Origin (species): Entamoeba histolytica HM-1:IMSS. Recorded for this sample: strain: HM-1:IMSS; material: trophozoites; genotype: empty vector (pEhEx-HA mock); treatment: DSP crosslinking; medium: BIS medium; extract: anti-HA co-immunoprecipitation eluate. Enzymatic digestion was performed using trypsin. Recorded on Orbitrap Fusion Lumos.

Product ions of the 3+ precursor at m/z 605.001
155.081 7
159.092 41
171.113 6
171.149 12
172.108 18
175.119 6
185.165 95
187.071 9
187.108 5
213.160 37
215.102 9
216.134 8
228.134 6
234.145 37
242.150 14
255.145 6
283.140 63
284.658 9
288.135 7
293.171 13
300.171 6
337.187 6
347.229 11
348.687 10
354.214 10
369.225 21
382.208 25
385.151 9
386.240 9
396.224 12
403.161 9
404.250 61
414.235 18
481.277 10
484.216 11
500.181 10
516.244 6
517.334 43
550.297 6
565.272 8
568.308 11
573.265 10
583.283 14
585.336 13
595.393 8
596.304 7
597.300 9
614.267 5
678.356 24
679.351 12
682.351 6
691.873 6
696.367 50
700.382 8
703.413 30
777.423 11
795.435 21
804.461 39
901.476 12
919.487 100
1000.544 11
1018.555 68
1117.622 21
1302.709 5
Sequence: VLGGSPGQVVDTWLGLSK - 99%
Modifications: none; Chemical formula: C82H133N21O25; Theoretical neutral mass: 1811.9781 Da; Bonds covered: 13 of 17; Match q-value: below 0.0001; Taxon: Entamoeba histolytica
Annotation:
int PG 155.081
immonium W 159.092
int LG 171.113
a2 185.165
int VD-CO 187.108
b2 213.160
int VD 215.102
y2-H2O 216.134
int QV 228.134
y2 234.145
int PGQ 283.140
int TW 288.135
int WL 300.171
y3 347.229
int PGQV 382.208
int DTW-H2O 385.151
y4-H2O 386.240
b5-H2O 396.224
int DTW 403.161
y4 404.250
b5 414.235
int PGQVV 481.277
int DTWL 516.244
y5 517.334
b7-H2O 550.297
b7 568.308
int PGQVVD 596.304
b8-H2O 678.356
y13-NH3++ 691.873
b8 696.367
y13++ 700.382
y6 703.413
b9-H2O 777.423
b9 795.435
y7 804.461
y8-H2O 901.476
y8 919.487
y9-H2O 1000.544
y9 1018.555
y10 1117.622
y12 1302.709